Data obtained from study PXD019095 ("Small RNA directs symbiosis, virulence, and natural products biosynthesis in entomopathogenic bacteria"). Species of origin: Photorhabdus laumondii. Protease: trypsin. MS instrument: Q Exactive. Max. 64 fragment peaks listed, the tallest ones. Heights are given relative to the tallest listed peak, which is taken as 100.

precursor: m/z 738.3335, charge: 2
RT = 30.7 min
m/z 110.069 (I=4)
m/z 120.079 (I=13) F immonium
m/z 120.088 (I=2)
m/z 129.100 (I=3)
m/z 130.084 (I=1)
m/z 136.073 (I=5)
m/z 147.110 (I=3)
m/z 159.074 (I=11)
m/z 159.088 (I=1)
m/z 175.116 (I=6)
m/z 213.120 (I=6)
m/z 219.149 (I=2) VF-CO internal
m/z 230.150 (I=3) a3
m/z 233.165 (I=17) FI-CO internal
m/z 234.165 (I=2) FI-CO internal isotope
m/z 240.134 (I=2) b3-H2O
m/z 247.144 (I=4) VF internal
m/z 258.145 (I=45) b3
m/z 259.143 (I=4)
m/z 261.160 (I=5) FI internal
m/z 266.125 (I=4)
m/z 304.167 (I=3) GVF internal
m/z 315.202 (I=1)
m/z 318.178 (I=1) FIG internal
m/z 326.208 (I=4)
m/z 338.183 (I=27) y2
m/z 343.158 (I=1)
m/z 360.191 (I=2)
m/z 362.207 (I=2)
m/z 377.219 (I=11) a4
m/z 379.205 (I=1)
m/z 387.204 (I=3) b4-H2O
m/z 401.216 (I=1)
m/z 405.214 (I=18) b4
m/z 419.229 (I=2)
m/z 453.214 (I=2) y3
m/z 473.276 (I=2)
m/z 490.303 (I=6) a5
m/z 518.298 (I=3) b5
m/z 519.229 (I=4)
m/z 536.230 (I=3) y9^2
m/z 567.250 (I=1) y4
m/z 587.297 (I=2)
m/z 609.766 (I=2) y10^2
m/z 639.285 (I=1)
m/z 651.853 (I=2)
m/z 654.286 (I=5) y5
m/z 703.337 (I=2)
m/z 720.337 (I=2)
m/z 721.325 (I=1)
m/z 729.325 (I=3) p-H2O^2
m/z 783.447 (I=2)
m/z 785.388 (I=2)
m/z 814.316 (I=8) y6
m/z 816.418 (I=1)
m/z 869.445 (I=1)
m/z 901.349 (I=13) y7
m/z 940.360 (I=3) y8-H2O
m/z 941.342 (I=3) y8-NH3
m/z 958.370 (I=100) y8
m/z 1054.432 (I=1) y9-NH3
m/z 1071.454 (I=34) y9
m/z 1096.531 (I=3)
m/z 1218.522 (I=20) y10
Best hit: TGVFIGSC[+57.0215]SNDYR - almost certain
Chemical formula: C62H94N18O22S
Monoisotopic mass: 1474.6511 Da
Error: +0.9 ppm
Share of listed intensity explained: 80%
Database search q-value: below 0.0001
Protein: Polyketide synthase (GPY51_15770, A0A6L9JRD0)
Residues: 154-166
Measured neutral mass: 1474.652 Da
Residues whose order the peaks leave open: T1-V3, Y12-R13